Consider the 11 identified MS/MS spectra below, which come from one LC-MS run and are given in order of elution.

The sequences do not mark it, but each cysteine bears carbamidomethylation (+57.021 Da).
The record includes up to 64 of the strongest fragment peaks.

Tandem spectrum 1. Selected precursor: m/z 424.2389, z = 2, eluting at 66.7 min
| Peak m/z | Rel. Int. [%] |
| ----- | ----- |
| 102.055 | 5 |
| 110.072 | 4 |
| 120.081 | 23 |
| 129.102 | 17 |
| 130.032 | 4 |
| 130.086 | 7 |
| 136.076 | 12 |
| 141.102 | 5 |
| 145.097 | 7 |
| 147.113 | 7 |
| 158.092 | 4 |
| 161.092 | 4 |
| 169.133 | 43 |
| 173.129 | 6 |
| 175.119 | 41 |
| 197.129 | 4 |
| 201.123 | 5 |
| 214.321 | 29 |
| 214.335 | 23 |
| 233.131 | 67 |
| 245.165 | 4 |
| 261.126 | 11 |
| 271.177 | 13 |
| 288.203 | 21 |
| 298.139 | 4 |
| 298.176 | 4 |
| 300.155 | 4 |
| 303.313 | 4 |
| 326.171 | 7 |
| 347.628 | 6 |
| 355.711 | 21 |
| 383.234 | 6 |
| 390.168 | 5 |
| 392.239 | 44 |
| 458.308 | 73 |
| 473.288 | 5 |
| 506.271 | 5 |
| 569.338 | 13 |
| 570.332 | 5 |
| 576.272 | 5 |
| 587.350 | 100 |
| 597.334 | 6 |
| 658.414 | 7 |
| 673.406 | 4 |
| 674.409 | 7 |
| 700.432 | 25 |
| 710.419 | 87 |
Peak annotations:
- y1 +R, 175.119
- y2 +I, 288.203
- y4 +GI, 458.308
- y5 +E, 587.350
- y6 +L, 700.432
- b2 +M[+15.9949]L, 261.126
- b3 +E, 390.168
- y1-NH3, 158.092
- y2-NH3, 271.177
- y5-H2O, 569.338
- b2-CH4SO, 197.129
- b3-CH4SO, 326.171
- a2, 233.131
- precursor-CH4SO++, 392.239
- internal LEG, 300.155
- immonium E, 102.055
Interpretation: M[+15.9949]LEGIIR, very high, 99%
Precursor mass error: -0.1 ppm
Intensity explained: 54%
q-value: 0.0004

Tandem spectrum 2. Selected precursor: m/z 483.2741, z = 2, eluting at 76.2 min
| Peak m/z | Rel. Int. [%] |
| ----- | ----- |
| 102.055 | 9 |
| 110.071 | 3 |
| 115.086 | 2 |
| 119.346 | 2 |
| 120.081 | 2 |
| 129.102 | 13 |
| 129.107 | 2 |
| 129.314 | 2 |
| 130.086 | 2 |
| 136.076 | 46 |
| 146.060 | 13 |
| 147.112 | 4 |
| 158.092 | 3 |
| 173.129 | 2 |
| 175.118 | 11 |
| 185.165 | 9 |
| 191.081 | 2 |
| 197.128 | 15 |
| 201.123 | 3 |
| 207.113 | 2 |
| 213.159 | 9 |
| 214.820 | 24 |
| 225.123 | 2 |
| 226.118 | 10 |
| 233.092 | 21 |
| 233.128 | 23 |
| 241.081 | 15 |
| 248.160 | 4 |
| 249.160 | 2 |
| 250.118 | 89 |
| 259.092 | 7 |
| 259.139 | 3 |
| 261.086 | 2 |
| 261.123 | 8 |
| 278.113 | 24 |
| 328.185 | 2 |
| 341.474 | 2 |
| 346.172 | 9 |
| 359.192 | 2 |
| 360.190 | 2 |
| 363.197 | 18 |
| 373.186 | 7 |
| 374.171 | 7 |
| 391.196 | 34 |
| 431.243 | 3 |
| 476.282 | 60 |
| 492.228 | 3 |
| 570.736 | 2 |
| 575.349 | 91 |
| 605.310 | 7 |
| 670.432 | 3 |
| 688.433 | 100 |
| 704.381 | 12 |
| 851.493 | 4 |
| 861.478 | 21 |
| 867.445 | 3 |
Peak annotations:
- y1 +R, 175.118
- y3 +ST, 363.197
- y4 +I, 476.282
- y5 +V, 575.349
- y6 +L, 688.433
- y7 +Y, 851.493
- b2 +NY, 278.113
- b3 +L, 391.196
- y1-NH3, 158.092
- y2-NH3, 259.139
- y3-NH3, 346.172
- b2-NH3, 261.086
- b3-H2O, 373.186
- b3-NH3, 374.171
- a2, 250.118
- internal IS-CO, 173.129
- internal LV-CO, 185.165
- internal IS, 201.123
- internal LV, 213.159
- immonium Y, 136.076
Interpretation: NYLVISTR, very high, 99%
Precursor mass error: -0.6 ppm
Intensity explained: 68%
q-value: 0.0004

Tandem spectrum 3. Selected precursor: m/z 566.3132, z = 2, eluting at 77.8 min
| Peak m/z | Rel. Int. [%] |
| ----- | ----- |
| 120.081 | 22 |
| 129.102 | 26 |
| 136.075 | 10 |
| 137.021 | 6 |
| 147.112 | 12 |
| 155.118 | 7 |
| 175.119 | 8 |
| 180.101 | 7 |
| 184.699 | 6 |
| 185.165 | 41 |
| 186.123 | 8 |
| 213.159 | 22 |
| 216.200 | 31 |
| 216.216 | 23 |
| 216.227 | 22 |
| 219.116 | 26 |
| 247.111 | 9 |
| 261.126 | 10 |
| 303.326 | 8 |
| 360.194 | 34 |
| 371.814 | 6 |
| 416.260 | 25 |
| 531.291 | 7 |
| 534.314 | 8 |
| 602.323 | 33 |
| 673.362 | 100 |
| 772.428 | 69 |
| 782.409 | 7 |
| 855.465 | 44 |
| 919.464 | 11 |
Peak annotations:
- y1 +R, 175.119
- y3 +LQ, 416.260
- y4 +D, 531.291
- y5 +A, 602.323
- y6 +A, 673.362
- y7 +V, 772.428
- y8 +M[+15.9949], 919.464
- b2 +VL, 213.159
- b3 +M[+15.9949], 360.194
- y8-CH4SO, 855.465
- a2, 185.165
- precursor-CH4SO++, 534.314
- internal M[+15.9949]V-CO, 219.116
- internal M[+15.9949]V, 247.111
- internal LM[+15.9949], 261.126
Interpretation: VLM[+15.9949]VAADLQR, very high, 99%
Precursor mass error: +0.1 ppm
Intensity explained: 69%
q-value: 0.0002

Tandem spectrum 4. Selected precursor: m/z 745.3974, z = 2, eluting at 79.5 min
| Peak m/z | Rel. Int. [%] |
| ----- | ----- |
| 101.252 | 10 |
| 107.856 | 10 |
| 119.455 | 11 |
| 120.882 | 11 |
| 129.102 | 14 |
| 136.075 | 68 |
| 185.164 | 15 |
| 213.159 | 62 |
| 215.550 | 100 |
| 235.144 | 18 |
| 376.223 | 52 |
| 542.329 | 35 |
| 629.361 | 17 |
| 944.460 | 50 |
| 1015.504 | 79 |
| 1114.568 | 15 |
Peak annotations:
- y5, 542.329
- y6 +S, 629.361
- y9 +GEE, 944.460
- y10 +A, 1015.504
- y11 +V, 1114.568
- b2 +VL, 213.159
- b3 +Y, 376.223
- y1-H2O, 129.102
- a2, 185.164
- immonium Y, 136.075
Interpretation: VLYVAGEESPGQIK, high, 90%
Precursor mass error: -1.5 ppm
Intensity explained: 72%
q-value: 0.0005

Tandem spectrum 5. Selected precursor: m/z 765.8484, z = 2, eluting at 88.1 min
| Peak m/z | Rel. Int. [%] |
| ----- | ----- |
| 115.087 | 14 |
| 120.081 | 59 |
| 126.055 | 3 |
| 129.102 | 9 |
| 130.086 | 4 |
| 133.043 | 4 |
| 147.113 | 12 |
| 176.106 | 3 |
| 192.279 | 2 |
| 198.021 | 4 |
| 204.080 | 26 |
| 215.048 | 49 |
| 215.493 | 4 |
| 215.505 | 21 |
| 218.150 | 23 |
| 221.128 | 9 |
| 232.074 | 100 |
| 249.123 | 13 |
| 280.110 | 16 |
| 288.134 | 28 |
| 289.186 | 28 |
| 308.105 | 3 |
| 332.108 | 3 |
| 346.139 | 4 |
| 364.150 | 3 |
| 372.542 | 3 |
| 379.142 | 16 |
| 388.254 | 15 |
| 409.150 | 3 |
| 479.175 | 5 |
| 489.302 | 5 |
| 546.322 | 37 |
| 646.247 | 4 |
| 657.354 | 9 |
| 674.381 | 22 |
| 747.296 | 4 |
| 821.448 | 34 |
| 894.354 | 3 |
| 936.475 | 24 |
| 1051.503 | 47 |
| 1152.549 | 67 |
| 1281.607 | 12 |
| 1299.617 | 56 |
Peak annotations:
- y1 +K, 147.113
- y2 +A, 218.150
- y3 +A, 289.186
- y4 +V, 388.254
- y5 +T, 489.302
- y6 +G, 546.322
- y7 +Q, 674.381
- y8 +F, 821.448
- y9 +D, 936.475
- y10 +D, 1051.503
- y11 +T, 1152.549
- y12 +F, 1299.617
- b2 +AC, 232.074
- b3 +F, 379.142
- y1-H2O, 129.102
- y1-NH3, 130.086
- y7-NH3, 657.354
- y12-H2O, 1281.607
- a2, 204.080
- internal FT-CO, 221.128
- internal FT, 249.123
- internal CF-CO, 280.110
- internal CF, 308.105
- internal TDD, 332.108
- internal FTD-H2O, 346.139
- internal FTD, 364.150
- internal CFT, 409.150
- internal FTDD, 479.175
- immonium F, 120.081
- immonium C(cam), 133.043
Interpretation: ACFTDDFQGTVAAK, very high, 99%
Precursor mass error: +0.1 ppm
Intensity explained: 83%
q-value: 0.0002

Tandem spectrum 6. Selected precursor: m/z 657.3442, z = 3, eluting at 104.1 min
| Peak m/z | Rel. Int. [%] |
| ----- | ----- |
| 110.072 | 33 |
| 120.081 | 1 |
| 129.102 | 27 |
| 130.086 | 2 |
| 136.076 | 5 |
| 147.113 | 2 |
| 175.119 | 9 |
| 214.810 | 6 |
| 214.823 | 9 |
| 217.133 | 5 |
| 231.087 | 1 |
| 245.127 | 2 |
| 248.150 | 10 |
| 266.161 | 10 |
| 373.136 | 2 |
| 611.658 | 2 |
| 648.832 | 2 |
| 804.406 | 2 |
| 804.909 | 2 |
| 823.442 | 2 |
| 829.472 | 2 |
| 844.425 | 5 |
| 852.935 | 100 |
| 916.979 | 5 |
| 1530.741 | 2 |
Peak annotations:
- y1 +R, 175.119
- y6, 823.442
- y12++, 804.406
- y13++ +P, 852.935
- y14++ +K, 916.979
- y14+++, 611.658
- b2 +HK, 266.161
- y10-NH3++, 648.832
- y13-NH3++, 844.425
- b2-H2O, 248.150
- internal PF-CO, 217.133
- internal PF, 245.127
- immonium H, 110.072
- immonium F, 120.081
- immonium Y, 136.076
- y12++ iso1, 804.909
Interpretation: HKPFFNGYRPQFYIR, high, 90%
Precursor mass error: -0.2 ppm
Intensity explained: 78%
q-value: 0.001

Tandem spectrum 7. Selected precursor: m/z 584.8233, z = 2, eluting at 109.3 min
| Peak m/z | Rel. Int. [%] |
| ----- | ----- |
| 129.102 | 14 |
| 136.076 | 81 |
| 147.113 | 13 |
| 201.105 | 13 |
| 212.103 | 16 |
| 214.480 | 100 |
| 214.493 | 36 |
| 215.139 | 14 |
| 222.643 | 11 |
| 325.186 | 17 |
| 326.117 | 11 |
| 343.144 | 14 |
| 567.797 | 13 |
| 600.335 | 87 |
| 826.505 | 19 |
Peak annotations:
- y1 +K, 147.113
- y5, 600.335
- y7 +LI, 826.505
- b2 +NP, 212.103
- b3 +M, 343.144
- y1-H2O, 129.102
- b3-NH3, 326.117
- internal IPN, 325.186
Interpretation: NPMLIPNIEK, high, 90%
Precursor mass error: -0.1 ppm
Intensity explained: 42%
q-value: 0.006

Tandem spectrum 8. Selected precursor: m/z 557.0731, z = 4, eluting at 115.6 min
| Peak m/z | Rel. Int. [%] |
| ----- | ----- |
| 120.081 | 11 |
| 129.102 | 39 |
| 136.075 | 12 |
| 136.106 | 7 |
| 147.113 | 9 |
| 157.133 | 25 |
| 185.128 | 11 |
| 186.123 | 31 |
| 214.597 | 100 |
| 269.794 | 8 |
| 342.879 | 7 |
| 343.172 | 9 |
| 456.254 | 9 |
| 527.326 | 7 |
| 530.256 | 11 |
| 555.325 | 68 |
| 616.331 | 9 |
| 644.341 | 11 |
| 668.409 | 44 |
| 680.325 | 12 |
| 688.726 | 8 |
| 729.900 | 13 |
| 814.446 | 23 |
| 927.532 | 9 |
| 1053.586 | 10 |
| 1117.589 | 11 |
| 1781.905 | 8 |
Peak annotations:
- y1 +K, 147.113
- y6, 680.325
- y10, 1117.589
- y14++, 729.900
- b3 +RAD, 343.172
- b4 +I, 456.254
- b5 +V, 555.325
- b6 +I, 668.409
- y1-H2O, 129.102
- y6-CH4SO, 616.331
- y10-CH4SO, 1053.586
- a5, 527.326
Interpretation: RADIVIVGVGKPNLITADM[+15.9949]VK, high, 90%
Precursor mass error: +0.9 ppm
Intensity explained: 46%
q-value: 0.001

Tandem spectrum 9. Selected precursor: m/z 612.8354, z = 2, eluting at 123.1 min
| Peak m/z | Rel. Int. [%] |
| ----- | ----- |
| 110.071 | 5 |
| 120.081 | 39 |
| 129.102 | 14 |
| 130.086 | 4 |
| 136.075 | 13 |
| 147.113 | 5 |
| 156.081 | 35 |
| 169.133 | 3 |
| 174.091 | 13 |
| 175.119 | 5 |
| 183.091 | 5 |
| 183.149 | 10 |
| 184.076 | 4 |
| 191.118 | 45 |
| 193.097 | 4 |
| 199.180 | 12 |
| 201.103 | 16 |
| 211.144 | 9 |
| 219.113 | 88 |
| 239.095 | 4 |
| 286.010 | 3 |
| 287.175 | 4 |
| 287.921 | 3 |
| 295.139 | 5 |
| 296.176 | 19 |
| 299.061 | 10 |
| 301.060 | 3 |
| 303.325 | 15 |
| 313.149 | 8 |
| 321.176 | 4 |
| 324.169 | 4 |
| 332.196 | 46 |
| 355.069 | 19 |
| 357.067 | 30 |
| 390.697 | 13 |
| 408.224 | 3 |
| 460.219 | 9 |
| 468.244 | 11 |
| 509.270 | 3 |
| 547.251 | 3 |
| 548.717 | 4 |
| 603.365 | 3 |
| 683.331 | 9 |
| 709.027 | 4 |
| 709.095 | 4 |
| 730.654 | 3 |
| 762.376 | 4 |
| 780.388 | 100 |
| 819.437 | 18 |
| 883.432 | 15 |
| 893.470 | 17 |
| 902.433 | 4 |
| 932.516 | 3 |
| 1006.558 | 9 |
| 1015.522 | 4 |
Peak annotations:
- y1 +K, 147.113
- y3 +SS, 321.176
- y4 +F, 468.244
- y6 +SQ, 683.331
- y7 +P, 780.388
- y7++, 390.697
- y8 +L, 893.470
- y9 +L, 1006.558
- b2 +AF, 219.113
- b3 +L, 332.196
- y1-H2O, 129.102
- y1-NH3, 130.086
- y7-H2O, 762.376
- b2-H2O, 201.103
- a2, 191.118
- internal LP-CO, 183.149
- internal LP, 211.144
- internal PSQ-H2O, 295.139
- internal PSQ, 313.149
- internal PSQF, 460.219
- internal PSQFS, 547.251
- immonium F, 120.081
Interpretation: AFLLPSQFSSK, very high, 99%
Precursor mass error: +1.0 ppm
Intensity explained: 62%
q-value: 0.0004

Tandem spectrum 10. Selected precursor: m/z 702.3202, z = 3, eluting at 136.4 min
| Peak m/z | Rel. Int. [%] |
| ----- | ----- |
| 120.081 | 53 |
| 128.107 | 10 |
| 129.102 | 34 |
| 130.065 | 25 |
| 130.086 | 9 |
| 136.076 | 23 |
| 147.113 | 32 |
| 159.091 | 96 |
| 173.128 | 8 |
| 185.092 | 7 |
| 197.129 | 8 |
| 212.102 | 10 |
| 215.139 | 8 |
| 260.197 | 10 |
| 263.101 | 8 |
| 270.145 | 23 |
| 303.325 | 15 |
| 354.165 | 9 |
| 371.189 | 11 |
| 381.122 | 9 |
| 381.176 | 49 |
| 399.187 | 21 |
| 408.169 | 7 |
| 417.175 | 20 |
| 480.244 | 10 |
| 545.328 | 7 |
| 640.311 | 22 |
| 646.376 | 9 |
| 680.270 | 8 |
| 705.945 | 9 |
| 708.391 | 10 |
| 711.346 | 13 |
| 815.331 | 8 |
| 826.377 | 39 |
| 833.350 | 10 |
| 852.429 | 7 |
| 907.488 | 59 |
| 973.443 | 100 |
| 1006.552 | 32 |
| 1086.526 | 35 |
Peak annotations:
- y1 +K, 147.113
- y2 +I, 260.197
- y5 +CGY, 640.311
- y6 +A, 711.346
- y7 +D, 826.377
- y8 +F, 973.443
- y9 +L, 1086.526
- b8, 833.350
- y1-H2O, 129.102
- y1-NH3, 130.086
- b2-CH4SO, 185.092
- b8-H2O, 815.331
- internal PN, 212.102
- internal FD, 263.101
- internal CGY, 381.122
- immonium F, 120.081
- immonium Y, 136.076
- immonium W, 159.091
Interpretation: TM[+15.9949]QTGPNSWLFDACGYIK, high, 90%
Precursor mass error: -0.3 ppm
Intensity explained: 59%
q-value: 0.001

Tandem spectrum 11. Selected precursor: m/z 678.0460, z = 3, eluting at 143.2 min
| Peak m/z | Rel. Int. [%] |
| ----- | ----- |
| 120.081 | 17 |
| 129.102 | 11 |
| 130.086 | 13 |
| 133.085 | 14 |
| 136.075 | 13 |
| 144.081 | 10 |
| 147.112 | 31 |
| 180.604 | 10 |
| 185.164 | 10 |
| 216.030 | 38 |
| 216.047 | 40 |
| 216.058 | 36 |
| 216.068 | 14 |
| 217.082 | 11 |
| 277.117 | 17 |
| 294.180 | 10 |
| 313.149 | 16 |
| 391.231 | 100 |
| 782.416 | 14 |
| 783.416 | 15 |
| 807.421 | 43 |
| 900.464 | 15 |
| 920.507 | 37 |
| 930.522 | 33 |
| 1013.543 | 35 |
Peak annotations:
- y1 +K, 147.112
- y2 +F, 294.180
- y3 +P, 391.231
- y7, 807.421
- y8 +I, 920.507
- b8, 900.464
- b9 +L, 1013.543
- y1-H2O, 129.102
- y1-NH3, 130.086
- internal DT, 217.082
- immonium F, 120.081
Interpretation: IKDSVLDELVISDTIPFK, high, 90%
Precursor mass error: +1.1 ppm
Intensity explained: 54%
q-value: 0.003

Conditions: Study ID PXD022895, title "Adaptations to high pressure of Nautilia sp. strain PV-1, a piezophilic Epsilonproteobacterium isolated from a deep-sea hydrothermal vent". The sample was prepared from Nautilia sp. PV-1. The study examines how hydrostatic pressure affects protein expression in a piezophilic, thermophilic, chemolithoautotrophic deep-sea vent bacterium. Cells were grown in a high-pressure continuous culture at high pressure (20 MPa) and low pressure, and in low-pressure batch culture, and compared by label-free spectral-counting proteomics with two biological and two technical replicates. Conditions of this sample: strain: PV-1; material: cells; genome: NZ_CP026530. The protease here was trypsin. Acquired on Q Exactive HF.